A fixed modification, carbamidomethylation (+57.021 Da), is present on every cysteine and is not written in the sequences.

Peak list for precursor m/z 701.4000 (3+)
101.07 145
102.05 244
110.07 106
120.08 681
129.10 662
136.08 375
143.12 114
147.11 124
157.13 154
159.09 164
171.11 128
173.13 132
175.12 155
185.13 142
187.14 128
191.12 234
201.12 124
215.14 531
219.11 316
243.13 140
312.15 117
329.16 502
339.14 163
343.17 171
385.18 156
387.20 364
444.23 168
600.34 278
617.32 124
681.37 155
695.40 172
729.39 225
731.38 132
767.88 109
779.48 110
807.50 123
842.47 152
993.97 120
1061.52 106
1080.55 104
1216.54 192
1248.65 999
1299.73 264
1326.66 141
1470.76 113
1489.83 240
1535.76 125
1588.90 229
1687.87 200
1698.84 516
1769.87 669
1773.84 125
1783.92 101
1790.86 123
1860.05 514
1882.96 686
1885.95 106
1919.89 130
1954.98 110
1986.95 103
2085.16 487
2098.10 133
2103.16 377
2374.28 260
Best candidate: ELSALVKIPAGEDYSLKLR - high
Modifications: none
Elemental formula: C95H160N24O29
Mass error: -0.1 ppm
Explained intensity: 27%
Protein: Protein SGT1 homolog (Sugt1, Q9CX34)
Measured neutral mass: 2101.178 Da
Stretches of unproven order: E1-L2, S3-L5, P9-A10, G11-D13, Y14-L18
Ion assignments: {"y11+": 1248.65, "a2+": 215.14, "y17+": 1860.05, "immonium Y": 136.08, "a1+": 102.05, "y13+": 1489.83, "y14+": 1588.90, "precursor-H2O+++": 695.40, "y12++": 681.37, "y1+": 175.12, "b2+": 243.13, "b3-H2O+": 312.15, "y6+": 779.48, "y9+": 1080.55}

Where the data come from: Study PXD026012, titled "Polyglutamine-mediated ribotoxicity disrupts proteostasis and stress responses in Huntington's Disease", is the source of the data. The study's record names Homo sapiens and Mus musculus. The study asks how polyglutamine-expanded huntingtin disrupts translation, leading to ribosome pausing, collisions and eIF5A depletion in Huntington's disease models. Proteomics was done on isolated polysomes, including RNase-digested polysomes, and on detergent-resistant aggregate fractions from HD mouse brain and cultured cells. Experimental condition: method: HCD, Orbitrap MS/MS peak list (MaxQuant). Proteolytic enzyme: trypsin. Multiply charged fragments may be listed at their singly charged m/z, since the data were charge-deconvoluted.